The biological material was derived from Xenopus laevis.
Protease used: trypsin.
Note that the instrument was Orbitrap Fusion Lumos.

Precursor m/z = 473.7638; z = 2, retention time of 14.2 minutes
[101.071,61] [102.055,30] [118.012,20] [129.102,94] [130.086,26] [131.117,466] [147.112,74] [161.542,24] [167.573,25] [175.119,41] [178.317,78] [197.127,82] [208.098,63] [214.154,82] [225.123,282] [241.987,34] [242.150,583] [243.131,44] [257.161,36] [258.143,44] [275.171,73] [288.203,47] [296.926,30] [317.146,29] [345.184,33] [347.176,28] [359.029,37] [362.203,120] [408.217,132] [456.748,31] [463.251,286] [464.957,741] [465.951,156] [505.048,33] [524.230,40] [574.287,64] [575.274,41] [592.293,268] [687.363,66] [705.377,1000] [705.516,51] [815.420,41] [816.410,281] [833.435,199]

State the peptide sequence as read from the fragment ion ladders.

The neutral mass is 945.513 Da for the 2+ precursor at m/z 473.7638.

With water plus a proton (19.018) as the starting point, the y ladder from the C-terminus reads:
y1 147.112: +128.094 = K
y2 275.171: +128.059 = Q
y3 362.203: +87.032 = S
y4 463.251: +101.048 = T
y5 592.293: +129.042 = E
y6 705.377: +113.084 = L/I
y7 833.435: +128.058 = Q
Remaining mass between the last y ion and MH+: 113.09 = L/I

The matched peptide is IQLETSQK, calculated mass 945.513 Da. The mass differences alone cannot distinguish L from I.

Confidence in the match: 99%
Peaks accounted for: 147.112 y1; 275.171 y2; 362.203 y3; 463.251 y4; 592.293 y5; 705.377 y6; 833.435 y7; 242.150 b2; 129.102 y1-H2O; 130.086 y1-NH3; 257.161 y2-H2O; 258.143 y2-NH3; 574.287 y5-H2O; 687.363 y6-H2O; 815.420 y7-H2O; 816.410 y7-NH3; 408.217 y7-H2O^2+; 225.123 b2-NH3; 214.154 a2; 317.146 internal TSQ; 101.071 imm. Q; 102.055 imm. E